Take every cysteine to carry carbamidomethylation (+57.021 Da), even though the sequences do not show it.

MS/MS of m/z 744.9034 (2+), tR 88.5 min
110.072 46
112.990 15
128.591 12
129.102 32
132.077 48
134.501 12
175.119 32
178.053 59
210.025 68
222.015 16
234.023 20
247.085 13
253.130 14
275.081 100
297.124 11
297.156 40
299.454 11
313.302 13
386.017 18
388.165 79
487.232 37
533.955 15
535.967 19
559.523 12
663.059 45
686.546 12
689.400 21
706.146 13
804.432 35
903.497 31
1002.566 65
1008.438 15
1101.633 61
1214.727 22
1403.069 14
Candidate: NCIVVVDAAPFKR
Chance of being right: 0.99
Modifications: only the fixed ones | Elemental formula: C66H109N19O18S | Calculated mass: 1487.7919 Da | Precursor mass error: +0.3 ppm | Explained intensity: 46% | Backbone bonds with an ion: 7 of 12 | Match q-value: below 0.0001 | Source protein: 40S ribosomal protein S8 (LtaPh_2422421, A0A640KH70) | Measured neutral mass: 1487.792 Da | Order not fixed by the main ion series: N1-C2, A8-K12
Fragment ions:
ion	m/z
y1	175.119
a2	247.085
b2	275.081
b3	388.165
b4	487.232
y6	689.400
y7	804.432
y8	903.497
y9	1002.566
y10	1101.633
y11	1214.727

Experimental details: The study's record names Leishmania tarentolae and Trypanosoma cruzi cruzi. Digestion enzyme: trypsin. MS instrument: Q Exactive | fragmentation: HCD.